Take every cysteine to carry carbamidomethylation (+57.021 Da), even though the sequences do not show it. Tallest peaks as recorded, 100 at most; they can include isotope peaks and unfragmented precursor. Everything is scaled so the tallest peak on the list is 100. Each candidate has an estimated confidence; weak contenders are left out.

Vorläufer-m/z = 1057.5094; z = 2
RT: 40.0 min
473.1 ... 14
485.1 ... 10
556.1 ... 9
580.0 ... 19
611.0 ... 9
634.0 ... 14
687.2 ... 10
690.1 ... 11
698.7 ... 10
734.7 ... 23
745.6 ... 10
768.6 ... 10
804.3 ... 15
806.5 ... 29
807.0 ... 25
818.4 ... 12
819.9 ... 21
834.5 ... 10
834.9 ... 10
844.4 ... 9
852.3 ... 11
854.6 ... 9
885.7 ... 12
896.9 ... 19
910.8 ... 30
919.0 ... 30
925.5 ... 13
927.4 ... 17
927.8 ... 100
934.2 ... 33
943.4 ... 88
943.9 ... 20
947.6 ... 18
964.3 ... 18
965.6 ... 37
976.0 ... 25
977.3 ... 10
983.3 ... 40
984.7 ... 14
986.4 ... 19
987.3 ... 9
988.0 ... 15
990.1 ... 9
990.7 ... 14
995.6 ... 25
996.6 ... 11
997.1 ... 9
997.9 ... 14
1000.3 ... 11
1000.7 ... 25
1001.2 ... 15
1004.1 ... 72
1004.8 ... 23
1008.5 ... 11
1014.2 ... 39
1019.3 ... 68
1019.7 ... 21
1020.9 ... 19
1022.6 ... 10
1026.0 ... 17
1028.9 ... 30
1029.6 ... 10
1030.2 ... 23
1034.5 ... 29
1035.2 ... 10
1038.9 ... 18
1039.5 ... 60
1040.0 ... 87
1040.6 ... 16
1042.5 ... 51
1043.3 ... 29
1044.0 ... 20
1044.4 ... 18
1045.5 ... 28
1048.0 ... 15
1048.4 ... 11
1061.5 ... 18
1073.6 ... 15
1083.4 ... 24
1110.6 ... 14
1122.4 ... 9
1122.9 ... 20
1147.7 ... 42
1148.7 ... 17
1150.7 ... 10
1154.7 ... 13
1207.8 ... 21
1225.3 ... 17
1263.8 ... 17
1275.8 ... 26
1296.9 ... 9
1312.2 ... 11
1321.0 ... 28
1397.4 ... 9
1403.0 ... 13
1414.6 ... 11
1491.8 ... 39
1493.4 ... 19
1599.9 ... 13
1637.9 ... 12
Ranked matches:
- MEPQHSEQSLFLQQQQR (90%)
Mods: none; Elemental formula: C89H140N28O30S; Mass error: +1.5 ppm; Share of listed intensity explained: 12%; Bond coverage: 6 of 16; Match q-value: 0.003; Neutral mass: 2113.004 Da
Ions assigned: 687.2 [y5+], 927.8 [y15++], 947.6 [y7+], 1147.7 [y9+], 1148.7 [y9+ M+1], 1275.8 [y10+], 1491.8 [y12+]

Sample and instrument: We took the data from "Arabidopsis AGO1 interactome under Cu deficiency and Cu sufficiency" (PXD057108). Species sampled: Arabidopsis thaliana. Sample details: strain: Col-0; material: seedlings; time: 12 days growth; extract: Strep-Tactin affinity purification of TST-AGO1 complexes. Protein cleavage by trypsin. Instrument: Orbitrap Fusion, CID. Fragments were measured at unit resolution, so match them within 0.5 m/z.